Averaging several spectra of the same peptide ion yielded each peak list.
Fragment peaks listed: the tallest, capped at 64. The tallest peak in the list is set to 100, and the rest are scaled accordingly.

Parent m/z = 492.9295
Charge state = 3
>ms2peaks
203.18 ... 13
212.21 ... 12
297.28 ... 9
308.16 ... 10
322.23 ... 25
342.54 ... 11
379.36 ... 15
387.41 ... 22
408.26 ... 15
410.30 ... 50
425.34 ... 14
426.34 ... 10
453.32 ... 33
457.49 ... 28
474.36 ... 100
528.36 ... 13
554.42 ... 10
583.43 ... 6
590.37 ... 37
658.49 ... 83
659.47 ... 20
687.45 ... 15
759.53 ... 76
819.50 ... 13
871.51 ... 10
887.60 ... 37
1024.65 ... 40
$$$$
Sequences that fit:
1. AMHIHQTLALGER (99%)
Modifications: none; Explained intensity: 78%; Order taken from the database: A1-M2, H3-I4, L8-A9, L10-R13
Fragment assignments: 203.18 b2 | 322.23 b3-H2O | 342.54 y9^3 | 410.30 b7^2 | 425.34 a4 | 453.32 b4 | 474.36 y4 | 528.36 y5-NH3 | 590.37 b5 | 658.49 y6 | 659.47 y6 iso1 | 759.53 y7 | 819.50 b7 | 887.60 y8 | 1024.65 y9

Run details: The sample was prepared from Zea mays. Peptides were fragmented with HCD. Fragment m/z values are accurate only to about 0.5.